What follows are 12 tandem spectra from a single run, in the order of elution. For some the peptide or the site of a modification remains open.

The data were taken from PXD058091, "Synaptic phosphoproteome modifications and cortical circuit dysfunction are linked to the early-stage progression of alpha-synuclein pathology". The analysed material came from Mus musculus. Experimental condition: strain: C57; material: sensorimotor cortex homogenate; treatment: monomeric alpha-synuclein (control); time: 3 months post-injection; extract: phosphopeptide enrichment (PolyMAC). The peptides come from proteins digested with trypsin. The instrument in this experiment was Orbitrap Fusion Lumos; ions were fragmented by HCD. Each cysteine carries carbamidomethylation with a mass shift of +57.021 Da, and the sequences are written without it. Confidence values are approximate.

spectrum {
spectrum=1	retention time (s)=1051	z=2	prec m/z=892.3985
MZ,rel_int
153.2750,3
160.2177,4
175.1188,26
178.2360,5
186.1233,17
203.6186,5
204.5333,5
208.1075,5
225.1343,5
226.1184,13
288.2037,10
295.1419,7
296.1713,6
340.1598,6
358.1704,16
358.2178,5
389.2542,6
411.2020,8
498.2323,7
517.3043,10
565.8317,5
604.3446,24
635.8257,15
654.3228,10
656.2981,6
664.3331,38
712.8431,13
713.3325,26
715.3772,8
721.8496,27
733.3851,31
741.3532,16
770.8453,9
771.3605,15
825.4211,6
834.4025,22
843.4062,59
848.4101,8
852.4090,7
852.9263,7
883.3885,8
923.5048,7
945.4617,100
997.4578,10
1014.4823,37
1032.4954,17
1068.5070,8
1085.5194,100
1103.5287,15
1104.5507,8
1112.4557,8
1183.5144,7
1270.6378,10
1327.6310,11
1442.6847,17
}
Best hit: GSVN[Deamidated]GGKAS[Phospho]PDESQTLR (strong)
Modifications: deamidation on N4 and phosphorylation on S9
Molecular formula: C68H115N22O32P
Monoisotopic mass: 1782.7785 Da
Explained intensity: 75%
From protein: Disks large-associated protein 1 (Dlgap1, Q9D415)
Order not fixed by the main ion series: G1-V3
Annotated peaks: y1 at 175.1188 | y2 at 288.2037 | y3 at 389.2542 | y4 at 517.3043 | y5 at 604.3446 | y6 at 733.3851 | y7 at 848.4101 | y8 at 945.4617 | y9 at 1112.4557 | y10 at 1183.5144 | y11^2 at 656.2981 | y13^2 at 713.3325 | y14^2 at 770.8453 | y6-18 at 715.3772 | y9-98 at 1014.4823 | y10-98 at 1085.5194 | y12-98 at 1270.6378 | y12-98^2 at 635.8257 | y13-98^2 at 664.3331 | y14-98 at 1442.6847 | y14-98^2 at 721.8496 | b3-18 at 226.1184 | b8-18 at 654.3228 | b9-98 at 741.3532 | precursor-98^2 at 843.4062 | precursor-18^2 at 883.3885 | int GK at 186.1233 | int N[Deamidated]GGK at 358.1704

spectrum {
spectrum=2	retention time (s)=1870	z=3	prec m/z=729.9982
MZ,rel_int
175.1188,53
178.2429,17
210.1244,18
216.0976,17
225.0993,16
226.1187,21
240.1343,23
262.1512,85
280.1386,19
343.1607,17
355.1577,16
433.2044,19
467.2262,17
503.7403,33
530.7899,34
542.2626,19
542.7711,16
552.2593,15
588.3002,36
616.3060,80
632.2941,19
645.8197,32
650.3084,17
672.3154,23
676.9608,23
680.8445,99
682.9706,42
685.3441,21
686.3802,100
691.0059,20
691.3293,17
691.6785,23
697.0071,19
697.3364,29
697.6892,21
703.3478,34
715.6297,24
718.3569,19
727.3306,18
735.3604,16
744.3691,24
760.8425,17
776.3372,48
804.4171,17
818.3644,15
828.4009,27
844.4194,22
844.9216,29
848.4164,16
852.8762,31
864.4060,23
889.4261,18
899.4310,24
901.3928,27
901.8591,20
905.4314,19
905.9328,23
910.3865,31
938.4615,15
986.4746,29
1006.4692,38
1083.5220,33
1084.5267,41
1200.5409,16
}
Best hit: AAHDALRSDS[Phospho]PPLCPAADSR picked at isotope +1 (weak); else AAHDALRS[Phospho]DSPPLCPAADSR picked at isotope +1 (very weak)
From protein: Pro-neuregulin-2, membrane-bound isoform (Nrg2, P56974)
Annotated peaks, assuming the first: y1 at 175.1188 | y2 at 262.1512 | y6 at 616.3060 | y7 at 776.3372 | y8 at 889.4261 | y9 at 986.4746 | y10 at 1083.5220 | y10^2 at 542.2626 | b3 at 280.1386 | y4-17^2 at 216.0976 | y15-17^2 at 852.8762 | y17-98^2 at 905.4314 | b7-17 at 718.3569 | b8-18 at 804.4171 | b10-98 at 1006.4692 | b10-98^2 at 503.7403 | b11-98^2 at 552.2593 | precursor-98^3 at 697.0071 | int PAA at 240.1343 | precursor-98^3 13C at 697.3364 | y17-98^2 13C at 905.9328 | y10 13C at 1084.5267

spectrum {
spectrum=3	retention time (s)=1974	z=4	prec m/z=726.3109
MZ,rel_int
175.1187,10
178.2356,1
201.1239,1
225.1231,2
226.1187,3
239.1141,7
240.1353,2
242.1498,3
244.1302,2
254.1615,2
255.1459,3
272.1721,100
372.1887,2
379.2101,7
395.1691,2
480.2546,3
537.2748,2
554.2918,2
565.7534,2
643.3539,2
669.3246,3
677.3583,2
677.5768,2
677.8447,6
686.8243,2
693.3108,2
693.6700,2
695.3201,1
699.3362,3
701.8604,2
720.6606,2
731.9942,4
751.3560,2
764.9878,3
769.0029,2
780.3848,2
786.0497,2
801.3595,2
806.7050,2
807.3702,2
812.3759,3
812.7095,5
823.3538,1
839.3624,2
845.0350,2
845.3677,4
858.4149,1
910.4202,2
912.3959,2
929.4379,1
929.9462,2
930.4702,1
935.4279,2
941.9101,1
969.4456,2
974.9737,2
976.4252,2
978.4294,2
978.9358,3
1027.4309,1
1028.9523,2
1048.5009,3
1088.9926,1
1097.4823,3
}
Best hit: LQHTGPADDGATRS[Phospho]PS[Phospho]IDS[Phospho]IQKDPR (weak); else LQHTGPADDGAT[Phospho]RS[Phospho]PSIDS[Phospho]IQKDPR (very weak); else LQHTGPADDGAT[Phospho]RS[Phospho]PS[Phospho]IDSIQKDPR (very weak); else LQHTGPADDGAT[Phospho]RSPS[Phospho]IDS[Phospho]IQKDPR (very weak)
From protein: Plakophilin-4 (Pkp4, Q68FH0)
Annotated peaks, assuming the first: y1 at 175.1187 | y2 at 272.1721 | y5 at 643.3539 | b2 at 242.1498 | b3 at 379.2101 | b4 at 480.2546 | b5 at 537.2748 | b9 at 935.4279 | b22^3 at 839.3624 | y2-18 at 254.1615 | y2-17 at 255.1459 | b2-17 at 225.1231 | b14-98^2 at 695.3201 | int GPA at 226.1187 | int HT at 239.1141 | int KD at 244.1302 | int QKD at 372.1887

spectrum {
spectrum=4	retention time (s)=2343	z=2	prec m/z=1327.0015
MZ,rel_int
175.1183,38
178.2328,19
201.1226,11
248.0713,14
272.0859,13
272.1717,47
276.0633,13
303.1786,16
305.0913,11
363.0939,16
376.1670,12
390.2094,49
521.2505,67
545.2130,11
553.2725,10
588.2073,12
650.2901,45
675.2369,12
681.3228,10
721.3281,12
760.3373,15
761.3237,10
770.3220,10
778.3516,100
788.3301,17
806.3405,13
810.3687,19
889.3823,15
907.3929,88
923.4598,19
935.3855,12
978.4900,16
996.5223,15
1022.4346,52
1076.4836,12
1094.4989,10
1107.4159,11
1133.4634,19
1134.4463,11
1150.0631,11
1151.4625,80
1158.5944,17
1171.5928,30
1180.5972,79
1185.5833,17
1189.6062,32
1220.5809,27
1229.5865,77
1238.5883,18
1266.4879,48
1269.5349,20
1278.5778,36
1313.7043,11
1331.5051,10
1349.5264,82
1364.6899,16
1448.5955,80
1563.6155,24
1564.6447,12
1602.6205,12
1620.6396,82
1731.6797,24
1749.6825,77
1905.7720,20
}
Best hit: LSSNCSGVEGDVT[Phospho]DEDEGAEMSQR picked at isotope +1 (strong)
Modifications: phosphorylation on T13
Molecular formula: C98H159N30O50PS2
Monoisotopic mass: 2651.0000 Da
Explained intensity: 56%
From protein: Inactive phospholipase C-like protein 2 (Plcl2, Q8K394)
Order not fixed by the main ion series: L1-S2, S3-T13, E15-D16
Annotated peaks: y1 at 175.1183 | y2 at 303.1786 | y3 at 390.2094 | y4 at 521.2505 | y5 at 650.2901 | y6 at 721.3281 | y7 at 778.3516 | y8 at 907.3929 | y10 at 1151.4625 | y11 at 1266.4879 | b2 at 201.1226 | y7-18 at 760.3373 | y7-17 at 761.3237 | y8-18 at 889.3823 | y10-18 at 1133.4634 | y10-17 at 1134.4463 | y12-98 at 1349.5264 | y13-98 at 1448.5955 | y14-98 at 1563.6155 | y15-98 at 1620.6396 | y16-98 at 1749.6825 | y18-98 at 1905.7720 | b8-17 at 788.3301 | int CS at 248.0713 | int CSG at 305.0913

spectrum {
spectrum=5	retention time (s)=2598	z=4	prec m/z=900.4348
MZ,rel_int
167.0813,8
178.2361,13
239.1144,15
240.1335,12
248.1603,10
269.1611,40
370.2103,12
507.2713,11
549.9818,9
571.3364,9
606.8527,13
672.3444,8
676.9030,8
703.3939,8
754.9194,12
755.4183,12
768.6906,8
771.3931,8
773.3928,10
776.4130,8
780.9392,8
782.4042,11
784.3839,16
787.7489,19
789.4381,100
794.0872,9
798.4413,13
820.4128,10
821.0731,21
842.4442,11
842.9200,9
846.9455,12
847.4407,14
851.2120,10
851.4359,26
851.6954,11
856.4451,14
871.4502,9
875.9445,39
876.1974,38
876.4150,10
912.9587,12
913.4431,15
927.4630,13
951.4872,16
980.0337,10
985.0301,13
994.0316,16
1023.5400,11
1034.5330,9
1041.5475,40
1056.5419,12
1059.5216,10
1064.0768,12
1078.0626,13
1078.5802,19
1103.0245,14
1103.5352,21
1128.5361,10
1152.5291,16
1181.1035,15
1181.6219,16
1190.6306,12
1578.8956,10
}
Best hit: AQGIRPRPPPAAPAQS[Phospho]PPQSPAHS[Phospho]PPGSPVHTHI picked at isotope +1 (moderate); else AQGIRPRPPPAAPAQS[Phospho]PPQS[Phospho]PAHSPPGSPVHTHI picked at isotope +1 (very weak); else AQGIRPRPPPAAPAQSPPQS[Phospho]PAHS[Phospho]PPGSPVHTHI picked at isotope +1 (very weak)
From protein: Copine-5 (Cpne5, Q8JZW4)
Annotated peaks, assuming the first: y2 at 269.1611 | y4 at 507.2713 | y6 at 703.3939 | y8 at 847.4407 | y10 at 1041.5475 | b4 at 370.2103 | b11^2 at 571.3364 | b12^2 at 606.8527 | b15^2 at 754.9194 | y10-18 at 1023.5400 | y18-98^2 at 912.9587 | b3-18 at 239.1144 | b16-98^2 at 789.4381 | b20-98^2 at 994.0316 | b22-98^2 at 1078.0626 | int PAA at 240.1335 | b15^2 13C at 755.4183

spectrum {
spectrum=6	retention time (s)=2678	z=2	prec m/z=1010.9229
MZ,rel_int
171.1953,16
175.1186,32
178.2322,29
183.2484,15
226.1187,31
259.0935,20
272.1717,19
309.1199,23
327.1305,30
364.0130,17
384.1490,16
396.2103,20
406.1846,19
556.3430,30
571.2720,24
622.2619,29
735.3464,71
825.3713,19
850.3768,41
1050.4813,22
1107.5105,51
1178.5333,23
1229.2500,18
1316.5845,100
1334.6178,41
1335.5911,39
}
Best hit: ESQGSVS[Phospho]SAGSLDLSEACR picked at isotope +1 (weak); else ESQGSVSS[Phospho]AGSLDLSEACR picked at isotope +1 (weak)
From protein: Regulator of G-protein signaling 12 (Rgs12, Q8CGE9)
Annotated peaks, assuming the first: y1 at 175.1186 | y3 at 406.1846 | y5 at 622.2619 | y6 at 735.3464 | y7 at 850.3768 | y9 at 1050.4813 | y10 at 1107.5105 | y11 at 1178.5333 | y13-98 at 1334.6178 | b3-18 at 327.1305 | b4-18 at 384.1490

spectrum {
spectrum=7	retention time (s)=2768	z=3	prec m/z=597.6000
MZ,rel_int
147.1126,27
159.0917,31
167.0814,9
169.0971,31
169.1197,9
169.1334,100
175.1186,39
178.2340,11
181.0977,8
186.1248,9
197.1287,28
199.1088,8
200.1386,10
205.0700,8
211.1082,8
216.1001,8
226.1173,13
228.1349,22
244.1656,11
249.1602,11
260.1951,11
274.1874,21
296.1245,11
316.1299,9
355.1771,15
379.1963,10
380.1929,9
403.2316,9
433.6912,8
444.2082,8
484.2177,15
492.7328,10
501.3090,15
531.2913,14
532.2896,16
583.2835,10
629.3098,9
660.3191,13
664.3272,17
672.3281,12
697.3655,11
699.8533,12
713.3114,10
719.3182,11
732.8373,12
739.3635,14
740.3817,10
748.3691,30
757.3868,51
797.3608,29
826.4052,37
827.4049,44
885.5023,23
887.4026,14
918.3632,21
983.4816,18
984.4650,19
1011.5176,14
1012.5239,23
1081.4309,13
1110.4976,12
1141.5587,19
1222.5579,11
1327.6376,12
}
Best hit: VQPQWS[Phospho]PPAGTEPCR picked at isotope +1 (moderate)
Annotated peaks: y1 at 175.1186 | y6 at 719.3182 | y8 at 887.4026 | y8^2 at 444.2082 | y9 at 984.4650 | y9^2 at 492.7328 | b2 at 228.1349 | y9-17^2 at 484.2177 | y13-98^2 at 732.8373 | b2-17 at 211.1082 | b10-18 at 1110.4976 | a2 at 200.1386 | imm W at 159.0917

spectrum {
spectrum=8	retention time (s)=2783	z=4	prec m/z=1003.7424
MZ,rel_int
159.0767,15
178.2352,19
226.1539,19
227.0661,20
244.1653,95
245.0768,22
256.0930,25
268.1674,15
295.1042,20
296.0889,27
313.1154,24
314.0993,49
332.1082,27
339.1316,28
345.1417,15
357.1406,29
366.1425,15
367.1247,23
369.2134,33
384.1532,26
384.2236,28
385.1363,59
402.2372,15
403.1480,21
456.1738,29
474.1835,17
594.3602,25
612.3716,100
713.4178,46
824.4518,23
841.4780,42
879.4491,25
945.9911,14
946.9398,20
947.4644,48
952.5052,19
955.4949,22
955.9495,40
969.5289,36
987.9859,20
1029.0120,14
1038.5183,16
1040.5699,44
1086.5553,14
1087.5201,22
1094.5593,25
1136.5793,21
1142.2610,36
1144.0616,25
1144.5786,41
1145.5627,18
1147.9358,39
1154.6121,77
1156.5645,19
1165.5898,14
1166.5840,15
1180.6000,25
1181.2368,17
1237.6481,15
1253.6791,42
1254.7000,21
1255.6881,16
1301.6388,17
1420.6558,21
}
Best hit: EN[Deamidated]S[Phospho]AAPSPGRPQSASPAKEEQKSETLVNAQQTPLGTPK (moderate); else ENSAAPS[Phospho]PGRPQSASPAKEEQKSETLVNAQQTPLGTPK picked at isotope +1 (very weak); else ENSAAPSPGRPQSAS[Phospho]PAKEEQKSETLVNAQQTPLGTPK picked at isotope +1 (very weak)
From protein: Paralemmin-1 (Palm, Q9Z0P4)
Annotated peaks, assuming the first: y2 at 244.1653 | y4 at 402.2372 | y6 at 612.3716 | y7 at 713.4178 | y8 at 841.4780 | y9 at 969.5289 | y10 at 1040.5699 | y11 at 1154.6121 | y12 at 1253.6791 | b2 at 245.0768 | y2-18 at 226.1539 | y4-18 at 384.2236 | y6-18 at 594.3602 | y8-17 at 824.4518 | y9-17 at 952.5052 | b2-18 at 227.0661 | b3-98 at 314.0993 | b4-98 at 385.1363 | b5-98 at 456.1738 | b15-98 at 1420.6558 | int SA at 159.0767 | int PLG at 268.1674 | int TPLG at 369.2134

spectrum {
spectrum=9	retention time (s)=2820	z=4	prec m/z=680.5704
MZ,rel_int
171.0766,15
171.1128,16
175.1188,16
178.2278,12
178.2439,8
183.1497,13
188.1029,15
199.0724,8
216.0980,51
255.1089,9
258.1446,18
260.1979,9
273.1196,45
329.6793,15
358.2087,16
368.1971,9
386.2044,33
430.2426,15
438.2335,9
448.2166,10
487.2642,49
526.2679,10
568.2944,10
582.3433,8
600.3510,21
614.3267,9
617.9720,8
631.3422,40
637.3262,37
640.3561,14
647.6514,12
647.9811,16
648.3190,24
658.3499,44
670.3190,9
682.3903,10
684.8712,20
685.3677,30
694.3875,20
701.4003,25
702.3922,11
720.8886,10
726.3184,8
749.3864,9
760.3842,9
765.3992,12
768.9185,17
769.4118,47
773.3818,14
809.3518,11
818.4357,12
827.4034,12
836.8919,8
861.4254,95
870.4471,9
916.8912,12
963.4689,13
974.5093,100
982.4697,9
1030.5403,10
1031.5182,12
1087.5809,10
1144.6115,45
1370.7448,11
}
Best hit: TAAPSPDRRDSAS[Phospho]PGAASGLDPLDSAR picked at isotope +1 (very weak); else TAAPS[Phospho]PDRRDSASPGAASGLDPLDSAR picked at isotope +1 (very weak); else T[Phospho]AAPSPDRRDSASPGAASGLDPLDSAR picked at isotope +1 (very weak); else TAAPSPDRRDS[Phospho]ASPGAASGLDPLDSAR picked at isotope +1 (very weak)
Annotated peaks, assuming the first: y1 at 175.1188 | y4 at 448.2166 | y6 at 658.3499 | y6^2 at 329.6793 | y7 at 773.3818 | b16^2 at 809.3518 | b19^2 at 916.8912 | y4-17^2 at 216.0980

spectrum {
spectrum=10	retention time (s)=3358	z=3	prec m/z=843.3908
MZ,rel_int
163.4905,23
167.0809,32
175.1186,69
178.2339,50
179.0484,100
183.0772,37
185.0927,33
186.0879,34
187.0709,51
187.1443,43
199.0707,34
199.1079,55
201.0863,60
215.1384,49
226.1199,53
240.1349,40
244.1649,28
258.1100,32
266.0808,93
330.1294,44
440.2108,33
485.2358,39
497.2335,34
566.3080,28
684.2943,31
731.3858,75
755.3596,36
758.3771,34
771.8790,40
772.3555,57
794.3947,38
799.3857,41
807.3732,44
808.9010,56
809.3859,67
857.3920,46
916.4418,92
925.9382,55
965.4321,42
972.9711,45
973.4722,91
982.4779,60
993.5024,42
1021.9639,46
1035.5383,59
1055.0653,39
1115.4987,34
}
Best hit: ADANLLTDTGTESSPRS[Phospho]PVCSLR picked at isotope +1 (weak); else ADANLLTDTGTESS[Phospho]PRSPVCSLR picked at isotope +1 (very weak); else ADANLLTDTGTES[Phospho]SPRSPVCSLR picked at isotope +1 (very weak)
Annotated peaks, assuming the first: y1 at 175.1186 | y6 at 731.3858 | y15^2 at 857.3920 | y17^2 at 965.4321 | y18^2 at 1021.9639 | b2 at 187.0709 | b3 at 258.1100 | b5 at 485.2358 | y17-98^2 at 916.4418 | y18-98^2 at 972.9711 | y18-98^2 13C at 973.4722

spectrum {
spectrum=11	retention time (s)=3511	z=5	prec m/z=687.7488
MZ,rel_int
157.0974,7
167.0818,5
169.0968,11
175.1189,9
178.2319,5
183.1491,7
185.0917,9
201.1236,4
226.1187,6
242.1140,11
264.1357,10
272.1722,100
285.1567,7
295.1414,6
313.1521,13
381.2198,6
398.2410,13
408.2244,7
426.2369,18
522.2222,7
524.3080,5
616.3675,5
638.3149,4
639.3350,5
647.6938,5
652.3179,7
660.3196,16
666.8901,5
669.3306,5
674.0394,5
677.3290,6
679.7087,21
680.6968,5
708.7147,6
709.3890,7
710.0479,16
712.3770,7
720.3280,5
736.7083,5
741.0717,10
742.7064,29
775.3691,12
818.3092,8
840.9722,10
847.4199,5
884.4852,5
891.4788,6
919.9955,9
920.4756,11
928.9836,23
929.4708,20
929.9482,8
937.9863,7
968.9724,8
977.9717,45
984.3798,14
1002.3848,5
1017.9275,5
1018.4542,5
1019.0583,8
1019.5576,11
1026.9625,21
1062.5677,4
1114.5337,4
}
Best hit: TPS[Phospho]PPEEPSPLPSPTASPNHTLAPASPAPVRPR picked at isotope +2 (weak); else T[Phospho]PSPPEEPSPLPSPTASPNHTLAPASPAPVRPR picked at isotope +2 (very weak); else TPSPPEEPS[Phospho]PLPSPTASPNHTLAPASPAPVRPR picked at isotope +2 (very weak)
Annotated peaks, assuming the first: y1 at 175.1189 | y2 at 272.1722 | y10^2 at 524.3080 | y12^2 at 616.3675 | y13^2 at 666.8901 | y16^2 at 840.9722 | y17^2 at 884.4852 | y18^2 at 919.9955 | y20^2 at 1019.0583 | y20^3 at 679.7087 | y21^2 at 1062.5677 | y21^3 at 708.7147 | y22^3 at 741.0717 | b7 at 818.3092 | b9 at 1002.3848 | b7-98 at 720.3280 | b9-18 at 984.3798 | b11-98 at 1114.5337 | y20^2 13C at 1019.5576

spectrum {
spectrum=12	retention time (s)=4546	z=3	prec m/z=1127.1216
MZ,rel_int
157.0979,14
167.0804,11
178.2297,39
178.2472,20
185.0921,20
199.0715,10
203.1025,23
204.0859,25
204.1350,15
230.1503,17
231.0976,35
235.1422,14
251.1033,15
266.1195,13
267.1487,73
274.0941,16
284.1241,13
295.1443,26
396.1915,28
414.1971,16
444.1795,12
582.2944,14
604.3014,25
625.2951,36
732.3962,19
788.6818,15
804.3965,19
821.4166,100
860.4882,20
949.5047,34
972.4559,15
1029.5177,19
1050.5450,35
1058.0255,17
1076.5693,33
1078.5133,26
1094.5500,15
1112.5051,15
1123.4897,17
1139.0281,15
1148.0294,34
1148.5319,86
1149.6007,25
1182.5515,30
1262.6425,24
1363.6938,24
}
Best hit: FFTTGS[Phospho]DS[Phospho]ESESSLS[Phospho]GEELVTKPVSGNYGK (very weak); else FFTTGS[Phospho]DS[Phospho]ESESS[Phospho]LSGEELVTKPVSGNYGK (very weak); else FFTTGS[Phospho]DS[Phospho]ES[Phospho]ESSLSGEELVTKPVSGNYGK (very weak); else FFTTGS[Phospho]DS[Phospho]ESES[Phospho]SLSGEELVTKPVSGNYGK (very weak)
Annotated peaks, assuming the first: y2 at 204.1350 | y6 at 625.2951 | y8 at 821.4166 | y9 at 949.5047 | b2 at 295.1443 | b3 at 396.1915 | y8-17 at 804.3965 | a2 at 267.1487